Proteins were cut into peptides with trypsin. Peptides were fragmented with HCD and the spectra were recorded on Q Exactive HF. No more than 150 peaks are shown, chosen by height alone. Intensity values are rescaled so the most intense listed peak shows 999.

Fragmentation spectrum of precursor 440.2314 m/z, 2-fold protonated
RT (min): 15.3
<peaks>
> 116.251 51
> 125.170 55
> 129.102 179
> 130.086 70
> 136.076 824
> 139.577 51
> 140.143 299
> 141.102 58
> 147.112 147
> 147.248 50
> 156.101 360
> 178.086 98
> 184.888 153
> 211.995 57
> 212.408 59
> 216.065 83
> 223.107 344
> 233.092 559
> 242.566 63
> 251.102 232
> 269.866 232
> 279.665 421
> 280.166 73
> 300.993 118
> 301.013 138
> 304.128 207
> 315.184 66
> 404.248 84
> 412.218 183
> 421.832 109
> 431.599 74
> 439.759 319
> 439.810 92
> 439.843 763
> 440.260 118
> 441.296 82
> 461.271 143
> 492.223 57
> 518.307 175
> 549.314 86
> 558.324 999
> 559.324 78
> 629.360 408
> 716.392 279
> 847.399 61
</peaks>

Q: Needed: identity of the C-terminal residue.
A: Lysine (K).

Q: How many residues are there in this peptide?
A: 8 residues.

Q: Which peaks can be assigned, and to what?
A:
* 129.102 = y1-H2O
* 130.086 = y1-NH3
* 136.076 = imm(Y)
* 147.112 = y1
* 223.107 = a2
* 233.092 = b2-H2O
* 251.102 = b2
* 279.665 = y5++
* 280.166 = y5++ isotope
* 304.128 = b3-H2O
* 315.184 = y6++
* 404.248 = y3
* 412.218 = PGGK(lac) internal
* 461.271 = y4
* 558.324 = y5
* 559.324 = y5 isotope
* 629.360 = y6
* 716.392 = y7

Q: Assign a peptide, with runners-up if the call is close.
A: YSAPGGK(lac)K (prob. 90%)

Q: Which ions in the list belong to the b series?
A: b2.